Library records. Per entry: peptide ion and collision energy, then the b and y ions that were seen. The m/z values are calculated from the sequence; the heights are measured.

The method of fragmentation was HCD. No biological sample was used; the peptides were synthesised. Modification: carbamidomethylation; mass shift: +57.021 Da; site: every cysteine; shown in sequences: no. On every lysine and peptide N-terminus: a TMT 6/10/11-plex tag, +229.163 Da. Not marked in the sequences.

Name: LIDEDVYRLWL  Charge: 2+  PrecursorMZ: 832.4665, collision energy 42
(318.1812,10) (y2)
(343.2543,70) (b1)
(431.2653,1) (y3)
(456.3383,23) (b2)
(571.3653,51) (b3)
(587.3664,8) (y4)
(617.3375,20) (b8^2)
(673.8795,1) (b9^2)
(700.4079,13) (b4)
(750.4297,7) (y5)
(815.4348,100) (b5)
(849.4981,48) (y6)
(914.5032,32) (b6)
(964.5251,10) (y7)
(1077.5665,10) (b7)
(1093.5676,27) (y8)
(1208.5946,13) (y9)
(1321.6787,11) (y10)

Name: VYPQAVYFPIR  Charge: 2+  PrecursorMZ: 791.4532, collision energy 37
(175.1190,37) (y1)
(288.2030,2) (y2)
(329.2386,100) (b1)
(385.2558,19) (y3)
(492.3019,58) (b2)
(532.3242,11) (y4)
(545.8058,3) (y9^2)
(589.3547,2) (b3)
(627.3375,1) (y10^2)
(695.3875,14) (y5)
(717.4133,14) (b4)
(788.4504,31) (b5)
(794.4559,9) (y6)
(865.4930,15) (y7)
(887.5188,32) (b6)
(993.5516,9) (y8)
(1050.5822,20) (b7)
(1090.6044,92) (y9)
(1197.6505,11) (b8)
(1253.6677,61) (y10)
(1407.7874,7) (b10)

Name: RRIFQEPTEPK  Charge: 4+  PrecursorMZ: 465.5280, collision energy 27
(237.1679,75) (y2^2)
(353.8802,10) (b6^3)
(376.2757,22) (y1)
(386.2311,18) (b7^3)
(419.9137,20) (b8^3)
(462.9279,52) (b9^3)
(465.7954,4) (b5^2)
(473.3285,100) (y2)
(530.3167,14) (b6^2)
(578.8431,2) (b7^2)
(602.3711,4) (y3)
(629.3669,22) (b8^2)
(693.8882,43) (b9^2)

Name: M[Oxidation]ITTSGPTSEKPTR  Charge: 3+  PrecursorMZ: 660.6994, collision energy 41
(175.1190,100) (y1)
(276.1666,4) (y2)
(365.7423,75) (y4^2)
(373.2194,74) (y3)
(377.2056,32) (b1)
(430.2636,10) (y5^2)
(473.7796,21) (y6^2)
(490.2897,10) (b2)
(524.3034,3) (y7^2)
(572.8298,29) (y8^2)
(591.3373,9) (b3)
(601.3406,41) (y9^2)
(644.8566,63) (y10^2)
(692.3850,7) (b4)
(695.3804,88) (y11^2)
(745.9042,50) (y12^2)
(779.4171,9) (b5)
(802.4463,26) (y13^2)
(804.4394,3) (b11^2)
(836.4385,13) (b6)
(852.9658,6) (b12^2)
(946.5519,19) (y6)
(1047.5996,16) (y7)
(1144.6523,24) (y8)
(1201.6738,24) (y9)
(1288.7058,28) (y10)
(1389.7535,19) (y11)
(1490.8011,12) (y12)

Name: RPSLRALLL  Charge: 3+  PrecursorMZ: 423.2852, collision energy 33
(132.1019,100) (y1)
(193.6393,63) (b1^2)
(245.1860,30) (y2)
(285.6817,3) (b3^2)
(342.2237,30) (b4^2)
(420.2743,13) (b5^2)
(441.7922,10) (y8^2)
(455.7928,13) (b6^2)
(512.3349,27) (b7^2)
(568.8769,17) (b8^2)
(882.5771,20) (y8)

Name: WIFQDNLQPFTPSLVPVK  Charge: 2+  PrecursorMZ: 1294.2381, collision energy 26
(376.2757,18) (y1)
(416.2495,6) (b1)
(529.3336,11) (b2)
(572.3969,100) (y3)
(671.4653,10) (y4)
(676.4020,6) (b3)
(784.5494,3) (y5)
(804.4606,6) (b4)
(919.4875,22) (b5)
(968.6342,37) (y7)
(1033.5304,4) (b6)
(1069.6819,7) (y8)
(1146.6145,12) (b7)
(1274.6731,49) (b8)
(1313.8031,38) (y10)
(1441.8616,4) (y11)
(1518.7943,3) (b10)
(1619.8419,6) (b11)
(1668.9886,2) (y13)